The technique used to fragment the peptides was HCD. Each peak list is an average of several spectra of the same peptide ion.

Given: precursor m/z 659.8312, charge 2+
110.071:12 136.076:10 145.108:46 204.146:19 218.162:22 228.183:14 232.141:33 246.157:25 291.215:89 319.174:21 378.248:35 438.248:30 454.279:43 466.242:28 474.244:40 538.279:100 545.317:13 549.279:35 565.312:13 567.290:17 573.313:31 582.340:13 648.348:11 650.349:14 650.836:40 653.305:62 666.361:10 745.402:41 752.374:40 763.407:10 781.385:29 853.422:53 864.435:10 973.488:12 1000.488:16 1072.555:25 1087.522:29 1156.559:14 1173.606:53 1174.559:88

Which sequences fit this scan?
{"(itraq4)-SSFTVDC(cam)SK(itraq4)": "99%"}

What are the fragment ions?
145.108 [cleaved tag], 204.146 [a1], 232.141 [b1], 291.215 [y1], 319.174 [b2], 378.248 [y2], 438.248 [a3], 466.242 [b3], 538.279 [y3], 549.279 [b4-H2O], 567.290 [b4], 648.348 [b5-H2O], 653.305 [y4], 666.361 [b5], 752.374 [y5], 781.385 [b6], 853.422 [y6], 1000.488 [y7], 1087.522 [y8]